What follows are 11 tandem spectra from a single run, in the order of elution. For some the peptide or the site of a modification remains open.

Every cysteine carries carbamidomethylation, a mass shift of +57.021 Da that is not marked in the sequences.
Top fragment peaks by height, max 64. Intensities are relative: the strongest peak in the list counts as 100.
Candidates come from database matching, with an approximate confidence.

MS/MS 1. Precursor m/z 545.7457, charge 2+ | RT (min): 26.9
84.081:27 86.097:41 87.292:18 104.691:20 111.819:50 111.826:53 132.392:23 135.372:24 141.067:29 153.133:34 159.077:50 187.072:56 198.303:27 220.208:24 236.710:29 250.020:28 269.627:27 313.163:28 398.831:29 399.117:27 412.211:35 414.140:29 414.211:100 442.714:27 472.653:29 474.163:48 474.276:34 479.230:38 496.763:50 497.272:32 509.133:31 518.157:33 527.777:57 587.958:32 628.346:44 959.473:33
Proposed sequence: GEEM(+15.99)TLTCK(+6.02)
Probability correct: 99%
Interpreted peaks:
y1 153.133
y2 313.163
y3 414.211
y5 628.346
b2 187.072
a2 159.077
imm. L/I 86.097

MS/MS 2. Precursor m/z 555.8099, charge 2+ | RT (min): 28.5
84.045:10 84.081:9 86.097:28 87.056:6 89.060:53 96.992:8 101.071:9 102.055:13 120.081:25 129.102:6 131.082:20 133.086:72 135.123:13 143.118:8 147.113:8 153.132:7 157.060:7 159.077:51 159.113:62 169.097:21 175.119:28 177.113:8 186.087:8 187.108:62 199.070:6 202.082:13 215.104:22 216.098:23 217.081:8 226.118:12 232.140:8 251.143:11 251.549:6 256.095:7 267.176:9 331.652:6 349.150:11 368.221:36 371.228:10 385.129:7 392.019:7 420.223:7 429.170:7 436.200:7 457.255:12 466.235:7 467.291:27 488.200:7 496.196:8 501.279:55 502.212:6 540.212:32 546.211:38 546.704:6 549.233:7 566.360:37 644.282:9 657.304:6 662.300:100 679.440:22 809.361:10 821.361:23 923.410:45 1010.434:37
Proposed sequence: TGGSEIVVTNK(+6.02)
Probability correct: 99%
Interpreted peaks:
y1 153.132
y2 267.176
y3 368.221
y4 467.291
y5 566.360
y6 679.440
b2 159.077
b3 216.098
y1-H2O 135.123
a2 131.082
internal GGS 202.082
imm. E-H2O 84.045
imm. L/I 86.097
imm. N 87.056
imm. E 102.055

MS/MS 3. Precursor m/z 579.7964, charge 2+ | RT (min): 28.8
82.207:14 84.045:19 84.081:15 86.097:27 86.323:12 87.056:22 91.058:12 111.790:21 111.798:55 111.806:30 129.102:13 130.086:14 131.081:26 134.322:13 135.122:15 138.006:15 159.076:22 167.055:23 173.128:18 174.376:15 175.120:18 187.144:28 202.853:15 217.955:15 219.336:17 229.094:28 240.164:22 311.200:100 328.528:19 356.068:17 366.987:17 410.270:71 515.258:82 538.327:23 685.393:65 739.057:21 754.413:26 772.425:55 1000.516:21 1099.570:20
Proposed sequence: GTNNSFQVASK(+6.02)
Probability correct: 99%
Interpreted peaks:
y2 240.164
y3 311.200
y4 410.270
y5 538.327
y6 685.393
y7 772.425
y9 1000.516
b2 159.076
y1-H2O 135.122
y7-H2O 754.413
a2 131.081
imm. Q-NH3 84.045
imm. N 87.056

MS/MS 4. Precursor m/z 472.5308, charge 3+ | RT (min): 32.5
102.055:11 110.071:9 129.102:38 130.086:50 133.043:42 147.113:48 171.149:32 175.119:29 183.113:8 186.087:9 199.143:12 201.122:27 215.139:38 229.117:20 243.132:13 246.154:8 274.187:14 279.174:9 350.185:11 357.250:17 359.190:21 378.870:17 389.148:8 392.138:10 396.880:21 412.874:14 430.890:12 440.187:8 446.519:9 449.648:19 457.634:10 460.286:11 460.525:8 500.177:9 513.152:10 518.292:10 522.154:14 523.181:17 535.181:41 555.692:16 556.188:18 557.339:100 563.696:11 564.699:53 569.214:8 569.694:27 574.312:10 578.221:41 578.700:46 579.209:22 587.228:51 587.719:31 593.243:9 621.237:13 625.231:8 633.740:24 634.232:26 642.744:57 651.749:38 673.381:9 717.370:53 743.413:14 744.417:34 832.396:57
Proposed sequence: LEGQMGEDGNSIK + a calcium ion in place of two protons (+37.947 Da) (site open)
Probability correct: 40%
Interpreted peaks:
y1 147.113
y5 518.292
y11^2 587.228
y12^2 651.749
b2 243.132
y1-H2O 129.102
y1-NH3 130.086
y11-H2O^2 578.221
y12-H2O^2 642.744
a2 215.139
imm. E 102.055

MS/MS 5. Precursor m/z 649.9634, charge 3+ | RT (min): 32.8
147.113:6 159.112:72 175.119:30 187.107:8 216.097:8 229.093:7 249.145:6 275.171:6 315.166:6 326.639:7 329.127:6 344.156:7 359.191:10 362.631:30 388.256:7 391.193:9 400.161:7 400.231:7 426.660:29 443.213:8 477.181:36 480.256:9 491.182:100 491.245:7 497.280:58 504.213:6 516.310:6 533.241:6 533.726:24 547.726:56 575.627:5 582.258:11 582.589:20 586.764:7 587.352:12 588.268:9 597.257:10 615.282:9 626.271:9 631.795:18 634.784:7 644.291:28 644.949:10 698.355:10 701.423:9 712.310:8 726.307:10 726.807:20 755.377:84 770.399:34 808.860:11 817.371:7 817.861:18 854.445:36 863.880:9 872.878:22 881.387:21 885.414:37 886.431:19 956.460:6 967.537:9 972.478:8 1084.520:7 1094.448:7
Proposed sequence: SVQQQDQELVGSNPPQR with a calcium ion in place of two protons (+37.947 Da); the site is not settled
Probability correct: 90%
Interpreted peaks:
y1 175.119
y3 400.231
y4 497.280
y4^2 249.145
y6 698.355
y7 755.377
y8 854.445
y9 967.537
y14^2 817.371
y15^2 881.387
b2 187.107
b3 315.166
b9 1094.448
y4-NH3 480.256
y14-NH3^2 808.860
y15-NH3^2 872.878
a2 159.112
precursor-NH3^3 644.291

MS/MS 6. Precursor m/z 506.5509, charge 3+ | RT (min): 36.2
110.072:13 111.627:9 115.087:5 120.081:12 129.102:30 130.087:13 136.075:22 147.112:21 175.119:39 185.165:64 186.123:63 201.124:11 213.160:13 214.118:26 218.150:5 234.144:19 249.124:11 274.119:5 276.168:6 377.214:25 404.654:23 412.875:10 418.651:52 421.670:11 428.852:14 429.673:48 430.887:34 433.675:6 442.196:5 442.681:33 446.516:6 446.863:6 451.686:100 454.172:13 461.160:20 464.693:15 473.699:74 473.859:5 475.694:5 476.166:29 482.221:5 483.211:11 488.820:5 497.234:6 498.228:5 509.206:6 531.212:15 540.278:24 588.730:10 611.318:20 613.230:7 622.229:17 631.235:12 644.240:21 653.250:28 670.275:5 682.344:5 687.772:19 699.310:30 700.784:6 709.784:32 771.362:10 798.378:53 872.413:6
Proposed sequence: VLEDDPEAAYTTR with a calcium ion in place of two protons (+37.947 Da) (unlocalised)
Probability correct: 90%
Interpreted peaks:
y1 175.119
y2 276.168
y3 377.214
y4 540.278
y5 611.318
y6 682.344
y9^2 531.212
y10^2 588.730
y11^2 653.250
y12^2 709.784
b2 213.160
y11-H2O^2 644.240
y12-H2O^2 700.784
a2 185.165
imm. Y 136.075

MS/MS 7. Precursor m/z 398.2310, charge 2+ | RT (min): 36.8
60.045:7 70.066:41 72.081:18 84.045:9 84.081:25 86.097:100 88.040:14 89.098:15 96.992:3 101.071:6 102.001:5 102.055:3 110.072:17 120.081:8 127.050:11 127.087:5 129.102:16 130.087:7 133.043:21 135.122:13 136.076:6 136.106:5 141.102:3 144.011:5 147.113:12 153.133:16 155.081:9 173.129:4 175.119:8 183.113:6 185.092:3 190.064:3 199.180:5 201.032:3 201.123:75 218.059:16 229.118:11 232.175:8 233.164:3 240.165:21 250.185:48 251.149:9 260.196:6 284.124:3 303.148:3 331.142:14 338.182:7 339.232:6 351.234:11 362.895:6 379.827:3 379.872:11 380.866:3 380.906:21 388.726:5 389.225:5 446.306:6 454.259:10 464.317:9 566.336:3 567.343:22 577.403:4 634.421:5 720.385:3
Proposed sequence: DLLDVSK(+6.02)
Probability correct: 85%
Interpreted peaks:
y1 153.133
y2 240.165
y3 339.232
y4 454.259
y5 567.343
b2 229.118
y1-H2O 135.122
y1-NH3 136.106
a1 88.040
a2 201.123
precursor-H2O^2 389.225
imm. S 60.045
imm. V 72.081
imm. L/I 86.097

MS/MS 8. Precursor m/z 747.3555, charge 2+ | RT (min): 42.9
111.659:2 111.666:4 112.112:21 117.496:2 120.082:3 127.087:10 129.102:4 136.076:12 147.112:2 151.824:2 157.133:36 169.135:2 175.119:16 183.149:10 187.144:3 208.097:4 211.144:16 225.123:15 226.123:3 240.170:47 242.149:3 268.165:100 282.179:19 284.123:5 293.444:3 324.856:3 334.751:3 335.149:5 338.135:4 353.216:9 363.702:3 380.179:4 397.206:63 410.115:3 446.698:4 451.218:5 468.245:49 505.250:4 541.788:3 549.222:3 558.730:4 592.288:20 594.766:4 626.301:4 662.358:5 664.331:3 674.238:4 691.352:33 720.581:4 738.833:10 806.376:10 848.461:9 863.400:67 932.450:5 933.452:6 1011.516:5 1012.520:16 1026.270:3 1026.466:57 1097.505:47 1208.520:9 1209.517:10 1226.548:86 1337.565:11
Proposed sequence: (+26.02)-IQEAYGDVSGLCR
Probability correct: 85%
Interpreted peaks:
y1 175.119
y2 335.149
y4 505.250
y5 592.288
y6 691.352
y7 806.376
y8 863.400
y9 1026.466
y10 1097.505
y11 1226.548
b2 268.165
b3 397.206
b4 468.245
y11-H2O 1208.520
y11-NH3 1209.517
y12-NH3 1337.565
b3-NH3 380.179
b4-NH3 451.218
a1 112.112
a2 240.170
precursor-NH3^2 738.833
imm. Y 136.076

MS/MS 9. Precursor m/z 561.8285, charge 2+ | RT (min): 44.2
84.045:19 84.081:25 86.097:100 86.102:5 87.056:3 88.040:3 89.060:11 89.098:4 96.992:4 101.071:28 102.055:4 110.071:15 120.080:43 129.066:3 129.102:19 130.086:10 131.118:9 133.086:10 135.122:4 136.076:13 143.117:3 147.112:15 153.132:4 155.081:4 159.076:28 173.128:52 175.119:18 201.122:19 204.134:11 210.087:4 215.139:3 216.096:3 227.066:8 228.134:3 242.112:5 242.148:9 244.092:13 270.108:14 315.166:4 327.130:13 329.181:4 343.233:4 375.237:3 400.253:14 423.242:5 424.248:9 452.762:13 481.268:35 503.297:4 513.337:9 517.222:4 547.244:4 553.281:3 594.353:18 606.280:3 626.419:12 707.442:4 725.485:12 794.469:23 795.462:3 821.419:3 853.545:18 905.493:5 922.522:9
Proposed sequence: (+26.02)-DQGAVLLGPVK
Probability correct: 90%
Interpreted peaks:
y1 147.112
y3 343.233
y4 400.253
y5 513.337
y6 626.419
y7 725.485
y9 853.545
b2 270.108
b3 327.130
y1-H2O 129.102
y1-NH3 130.086
a2 242.112
internal GAV 228.134
imm. Q-NH3 84.045
imm. K-NH3 84.081
imm. L/I 86.097
imm. D 88.040
imm. Q 101.071

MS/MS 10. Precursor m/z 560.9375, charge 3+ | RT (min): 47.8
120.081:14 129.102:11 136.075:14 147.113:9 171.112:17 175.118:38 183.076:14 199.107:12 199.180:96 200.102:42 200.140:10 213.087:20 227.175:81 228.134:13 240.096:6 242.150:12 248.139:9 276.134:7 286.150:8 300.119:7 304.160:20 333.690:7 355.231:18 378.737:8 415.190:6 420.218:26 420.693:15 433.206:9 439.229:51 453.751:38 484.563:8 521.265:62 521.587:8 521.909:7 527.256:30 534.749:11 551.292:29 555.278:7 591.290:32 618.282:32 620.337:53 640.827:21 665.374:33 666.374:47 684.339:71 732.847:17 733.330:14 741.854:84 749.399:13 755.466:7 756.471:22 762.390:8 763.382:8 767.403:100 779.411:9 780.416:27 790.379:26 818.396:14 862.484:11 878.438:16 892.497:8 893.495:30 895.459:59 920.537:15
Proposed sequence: TPDSVIIDSLGQEER with a sodium ion in place of a proton (+21.982 Da) (unlocalised)
Probability correct: 90%
Interpreted peaks:
y1 175.118
y2 304.160
y3 433.206
y5 618.282
y7 818.396
y9^2 534.749
y10^2 591.290
y11^2 640.827
y12^2 684.339
y13^2 741.854
y14^2 790.379
y14^3 527.256
b2 199.107
y2-H2O 286.150
y3-H2O 415.190
y13-H2O^2 732.847
a2 171.112
internal PDS 300.119

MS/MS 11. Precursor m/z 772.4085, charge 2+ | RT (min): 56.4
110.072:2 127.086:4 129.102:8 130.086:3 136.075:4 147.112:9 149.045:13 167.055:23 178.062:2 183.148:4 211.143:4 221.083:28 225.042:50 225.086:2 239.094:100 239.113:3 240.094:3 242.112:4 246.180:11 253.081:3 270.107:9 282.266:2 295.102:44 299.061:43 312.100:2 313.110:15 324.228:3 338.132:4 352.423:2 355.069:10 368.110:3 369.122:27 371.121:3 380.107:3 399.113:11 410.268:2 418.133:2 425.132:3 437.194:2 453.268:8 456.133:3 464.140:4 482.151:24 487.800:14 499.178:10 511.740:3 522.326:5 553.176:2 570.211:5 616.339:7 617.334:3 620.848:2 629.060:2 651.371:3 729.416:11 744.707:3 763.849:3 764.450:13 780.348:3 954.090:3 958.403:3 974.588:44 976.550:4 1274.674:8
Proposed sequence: (+26.02)-QDDGGAPILEYIVK
Probability correct: 85%
Interpreted peaks:
y1 147.112
y2 246.180
y4 522.326
y5 651.371
y6 764.450
y8 974.588
y8^2 487.800
b2 270.107
b5 499.178
b6 570.211
b8 780.348
y1-H2O 129.102
y1-NH3 130.086
b2-NH3 253.081
b3-NH3 368.110
b4-NH3 425.132
b5-NH3 482.151
a1 127.086
a2 242.112
internal PIL 324.228
internal PILE 453.268
internal PILEYI 729.416
imm. Y 136.075

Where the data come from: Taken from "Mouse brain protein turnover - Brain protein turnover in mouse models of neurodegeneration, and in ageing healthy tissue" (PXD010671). This sample is of Mus musculus origin. The sample: medium: heavy lysine (13C6-lysine) diet. The digest was prepared with trypsin. Note that the data were acquired on Q Exactive with HCD fragmentation.